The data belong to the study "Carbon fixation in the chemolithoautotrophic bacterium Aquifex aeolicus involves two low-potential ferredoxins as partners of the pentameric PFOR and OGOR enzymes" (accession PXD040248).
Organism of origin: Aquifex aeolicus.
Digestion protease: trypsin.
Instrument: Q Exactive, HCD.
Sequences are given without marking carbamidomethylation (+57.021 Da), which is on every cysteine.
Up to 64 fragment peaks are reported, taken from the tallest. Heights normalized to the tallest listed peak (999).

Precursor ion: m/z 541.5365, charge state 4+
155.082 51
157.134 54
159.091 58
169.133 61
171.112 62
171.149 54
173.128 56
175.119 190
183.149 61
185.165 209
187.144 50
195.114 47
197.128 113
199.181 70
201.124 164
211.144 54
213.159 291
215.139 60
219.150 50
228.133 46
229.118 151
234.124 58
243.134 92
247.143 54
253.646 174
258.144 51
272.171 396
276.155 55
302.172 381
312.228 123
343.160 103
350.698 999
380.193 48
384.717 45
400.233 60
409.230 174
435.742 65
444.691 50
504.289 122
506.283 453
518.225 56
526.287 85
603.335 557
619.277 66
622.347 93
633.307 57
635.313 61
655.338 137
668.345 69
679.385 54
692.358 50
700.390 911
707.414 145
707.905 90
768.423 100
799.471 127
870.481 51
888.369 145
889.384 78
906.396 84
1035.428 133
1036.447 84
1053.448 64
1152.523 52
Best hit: VENFEEGTFVLVVPPPPHR 0.99
Modified residues: none
Explained intensity: 64%
Bond coverage: 12 of 18
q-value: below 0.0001
Source protein: Flavocytochrome C sulfide dehydrogenase (dhsU, O66598)
Position in protein: 185-203
Organism: Aquifex aeolicus
Order not shown by the fragments: V1-E2, F4-E5, E6-T8, L11-V12, P17-H18
Fragment ions:
155.082 51 ?
157.134 54 ?
159.091 58 ?
169.133 61 internal VP-CO
171.112 62 ?
171.149 54 ?
173.128 56 ?
175.119 190 y1+
183.149 61 ?
185.165 209 internal VL-CO
187.144 50 ?
195.114 47 internal PP
197.128 113 internal VP
199.181 70 ?
201.124 164 a2+
211.144 54 ?
213.159 291 internal VL
215.139 60 ?
219.150 50 internal FV-CO
228.133 46 ?
229.118 151 b2+
234.124 58 ?
243.134 92 ?
247.143 54 internal FV
253.646 174 y4++
258.144 51 ?
272.171 396 ?
276.155 55 ?
302.172 381 y5++
312.228 123 internal VLV
343.160 103 b3+
350.698 999 y6++
380.193 48 ?
384.717 45 ?
400.233 60 y7++
409.230 174 y3+
435.742 65 ?
444.691 50 ?
504.289 122 ?
506.283 453 y4+
518.225 56 ?
526.287 85 ?
603.335 557 y5+
619.277 66 b5+
622.347 93 ?
633.307 57 ?
635.313 61 ?
655.338 137 ?
668.345 69 ?
679.385 54 ?
692.358 50 ?
700.390 911 y6+
707.414 145 ?
707.905 90 ?
768.423 100 ?
799.471 127 ?
870.481 51 ?
888.369 145 b8-H2O+
889.384 78 ?
906.396 84 b8+
1035.428 133 ?
1036.447 84 ?
1053.448 64 b9+
1152.523 52 b10+